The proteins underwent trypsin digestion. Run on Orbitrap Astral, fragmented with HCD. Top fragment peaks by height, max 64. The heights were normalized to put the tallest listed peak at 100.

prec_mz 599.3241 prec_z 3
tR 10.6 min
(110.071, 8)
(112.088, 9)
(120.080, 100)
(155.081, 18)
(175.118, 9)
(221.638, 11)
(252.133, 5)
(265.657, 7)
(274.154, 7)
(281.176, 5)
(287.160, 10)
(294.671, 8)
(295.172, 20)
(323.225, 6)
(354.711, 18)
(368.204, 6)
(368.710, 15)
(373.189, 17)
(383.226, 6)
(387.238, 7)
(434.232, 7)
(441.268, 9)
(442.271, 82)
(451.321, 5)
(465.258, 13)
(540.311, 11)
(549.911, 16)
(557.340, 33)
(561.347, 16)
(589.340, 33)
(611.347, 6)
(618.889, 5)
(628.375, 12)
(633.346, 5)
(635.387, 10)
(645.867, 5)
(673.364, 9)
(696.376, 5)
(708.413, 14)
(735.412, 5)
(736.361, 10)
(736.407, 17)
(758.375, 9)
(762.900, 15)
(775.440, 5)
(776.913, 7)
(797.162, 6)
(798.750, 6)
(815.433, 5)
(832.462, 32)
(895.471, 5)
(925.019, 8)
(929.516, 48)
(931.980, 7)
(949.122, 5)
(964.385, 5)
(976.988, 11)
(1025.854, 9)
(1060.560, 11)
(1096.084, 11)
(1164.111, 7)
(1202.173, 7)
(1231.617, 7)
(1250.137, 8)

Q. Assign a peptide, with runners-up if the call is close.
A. (tmtpro)-HFFMPGFAPLTAR
Assignment confidence: very strong
Other possibilities: n/a

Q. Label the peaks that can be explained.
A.
m/z 110.071: Imm-H
m/z 120.080: Imm-F
m/z 155.081: int. PG
m/z 175.118: y1
m/z 221.638: b1^2+
m/z 295.172: b2^2+
m/z 368.710: b3^2+
m/z 383.226: int. APLT
m/z 434.232: b4^2+
m/z 442.271: b1
m/z 465.258: y9^2+
m/z 540.311: y5-NH3
m/z 557.340: y5
m/z 561.347: a2
m/z 589.340: b2
m/z 611.347: y6-NH3
m/z 628.375: y6
m/z 708.413: a3
m/z 736.407: b3
m/z 775.440: y7
m/z 815.433: y8-NH3
m/z 832.462: y8
m/z 929.516: y9
m/z 1060.560: y10

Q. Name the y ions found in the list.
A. y1, y5, y6, y7, y8, y9 and y10.

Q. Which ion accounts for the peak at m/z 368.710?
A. The signal at m/z 368.710 corresponds to b3^2+, namely the first 3 residues (HFF), charge 2+.